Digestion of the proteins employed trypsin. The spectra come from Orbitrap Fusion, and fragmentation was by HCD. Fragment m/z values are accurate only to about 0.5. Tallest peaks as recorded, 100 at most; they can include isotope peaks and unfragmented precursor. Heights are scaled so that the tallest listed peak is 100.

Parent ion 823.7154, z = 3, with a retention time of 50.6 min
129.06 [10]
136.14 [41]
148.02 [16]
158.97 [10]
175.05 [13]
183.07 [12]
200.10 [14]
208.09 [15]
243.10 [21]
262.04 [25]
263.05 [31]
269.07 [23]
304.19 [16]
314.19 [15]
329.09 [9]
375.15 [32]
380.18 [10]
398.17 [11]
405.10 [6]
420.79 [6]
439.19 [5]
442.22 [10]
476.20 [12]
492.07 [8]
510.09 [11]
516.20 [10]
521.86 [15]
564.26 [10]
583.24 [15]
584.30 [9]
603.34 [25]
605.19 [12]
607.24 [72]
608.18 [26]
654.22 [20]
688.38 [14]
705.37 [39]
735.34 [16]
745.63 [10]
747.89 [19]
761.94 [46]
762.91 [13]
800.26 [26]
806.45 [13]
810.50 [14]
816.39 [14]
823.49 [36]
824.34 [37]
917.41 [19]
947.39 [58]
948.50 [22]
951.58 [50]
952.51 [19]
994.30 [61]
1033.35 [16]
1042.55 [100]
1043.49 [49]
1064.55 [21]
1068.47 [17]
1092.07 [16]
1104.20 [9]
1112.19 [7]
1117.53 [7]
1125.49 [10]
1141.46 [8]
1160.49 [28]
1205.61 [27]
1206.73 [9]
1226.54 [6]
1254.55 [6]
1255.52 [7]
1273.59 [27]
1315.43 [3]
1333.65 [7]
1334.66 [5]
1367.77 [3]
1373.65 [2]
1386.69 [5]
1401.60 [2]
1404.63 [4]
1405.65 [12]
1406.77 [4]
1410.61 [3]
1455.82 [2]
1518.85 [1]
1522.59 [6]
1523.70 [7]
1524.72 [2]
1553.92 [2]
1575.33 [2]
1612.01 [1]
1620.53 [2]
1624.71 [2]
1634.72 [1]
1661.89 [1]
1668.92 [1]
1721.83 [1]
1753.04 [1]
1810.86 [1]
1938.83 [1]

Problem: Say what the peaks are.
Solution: y10-H2O (1042.55), y6-H2O (607.24), y9 (947.39), b17^2 (951.58), y10-H2O iso1 (1043.49), b13^2 (761.94), imm. Y (136.14), b12^2 (705.37), y2 (263.05), y21-H2O^2 (1160.49), y6-H2O iso1 (608.18), b2 (269.07), y9 iso1 (948.50), b6 (654.22), b9 or b19^2 (1068.47), y7-H2O (735.34), b18^2 (1033.35), y1 (148.02), y20-H2O^2 (1092.07), b5 (583.24), b14^2 (810.50), y15-H2O^2 (806.45), b3 (398.17), imm. W (158.97), b10 (1125.49), b3-H2O (380.18), b20^2 (1104.20), y4 (405.10), b7^2 (420.79), b13 (1522.59), y13 (1401.60)

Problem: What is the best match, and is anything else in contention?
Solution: MHENAAWLDGQRLPPQGYAADE [99%]

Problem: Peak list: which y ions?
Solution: y1, y2, y4, y9 and y13.